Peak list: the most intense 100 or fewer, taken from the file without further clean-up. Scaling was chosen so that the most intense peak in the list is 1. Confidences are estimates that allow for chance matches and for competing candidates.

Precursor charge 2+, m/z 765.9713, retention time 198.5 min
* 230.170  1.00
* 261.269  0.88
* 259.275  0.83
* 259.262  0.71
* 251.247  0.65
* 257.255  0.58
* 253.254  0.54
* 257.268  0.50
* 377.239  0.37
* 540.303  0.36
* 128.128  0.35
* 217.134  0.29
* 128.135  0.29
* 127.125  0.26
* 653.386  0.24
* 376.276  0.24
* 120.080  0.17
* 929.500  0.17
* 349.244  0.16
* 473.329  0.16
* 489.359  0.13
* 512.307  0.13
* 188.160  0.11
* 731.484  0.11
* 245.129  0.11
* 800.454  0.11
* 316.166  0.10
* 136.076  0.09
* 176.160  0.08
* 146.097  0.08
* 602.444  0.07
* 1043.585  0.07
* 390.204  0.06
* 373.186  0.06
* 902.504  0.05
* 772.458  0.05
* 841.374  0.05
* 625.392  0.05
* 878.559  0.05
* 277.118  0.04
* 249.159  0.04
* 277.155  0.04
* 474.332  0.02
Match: [+229.1629]-FYLFELLK[+229.1629] [high]
Formula: C72[13C]8H121N11[15N]2O16; Mass error: +1.1 ppm; Bonds covered: 7 of 7; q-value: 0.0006; Neutral mass: 1529.928 Da
Peaks accounted for:
  120.080 Imm-F
  127.125 tag reporter
  128.128 tag reporter
  128.135 tag reporter
  136.076 Imm-Y
  230.170 cleaved tag
  349.244 a1
  376.276 y1
  377.239 b1
  390.204 internal LFE
  489.359 y2
  512.307 a2
  540.303 b2
  602.444 y3
  625.392 a3
  653.386 b3
  731.484 y4
  772.458 a4
  800.454 b4
  878.559 y5
  929.500 b5

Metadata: Taxonomy: Mytilus galloprovincialis. Experimental condition: material: oocytes; multiplexed conditions: seawater control, DMSO 1.5 M, ethylene glycol 1.5 M, each cryoprotectant with flash freezing or monitored slow freezing; fraction: 8. The protease here was trypsin. Measurements were performed with LTQ Orbitrap Elite as the instrument.